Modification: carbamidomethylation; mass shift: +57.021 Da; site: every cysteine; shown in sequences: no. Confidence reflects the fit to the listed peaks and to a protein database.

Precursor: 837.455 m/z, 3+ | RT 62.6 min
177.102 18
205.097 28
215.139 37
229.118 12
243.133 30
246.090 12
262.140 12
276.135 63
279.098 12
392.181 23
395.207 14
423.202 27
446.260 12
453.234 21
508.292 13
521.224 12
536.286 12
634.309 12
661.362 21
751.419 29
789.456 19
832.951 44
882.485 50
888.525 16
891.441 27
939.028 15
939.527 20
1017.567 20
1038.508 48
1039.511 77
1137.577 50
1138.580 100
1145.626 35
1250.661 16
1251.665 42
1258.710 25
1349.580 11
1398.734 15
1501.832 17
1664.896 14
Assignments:
y6 661.362
y7 +K 789.456
y8 +V 888.525
y9 +E 1017.567
y10 +Q 1145.626
y11 +I 1258.710
y14 +GSV 1501.832
y14^2+ 751.419
y15 +Y 1664.896
y15^2+ 832.951
y16^2+ +V 882.485
y17^2+ +I 939.028
b2 +EL 243.133
b5 +IDY 634.309
b4-18 453.234
a2 215.139
internal IDY 392.181
y17^2+ iso1 939.527
Likeliest peptide: ELIDYIVYGSVIQEVKTSNIAR
Confidence: very high
Modified residues: none | Intensity explained: 41% | Bonds covered: 11 of 21 | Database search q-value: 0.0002 | Protein match: acetyl-CoA C-acyltransferase (Mtpbeta, O77466) | Position in protein: 86-107 | Taxon: Drosophila melanogaster
Probable second peptide in the scan: GFAFIVFTNTEAIDK (2+), giving b2 205.097, y2 262.140, b3 276.135, b4 423.202, y4 446.260, b5 536.286, y8 891.441, y9 1038.508, y10 1137.577, y11 1250.661

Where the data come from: Organism of origin: Drosophila melanogaster. Recorded for this sample: material: ovary; extract: streptavidin-enriched biotinylated peptides. The proteins had been digested by trypsin. Data were collected with HCD fragmentation on Orbitrap Eclipse.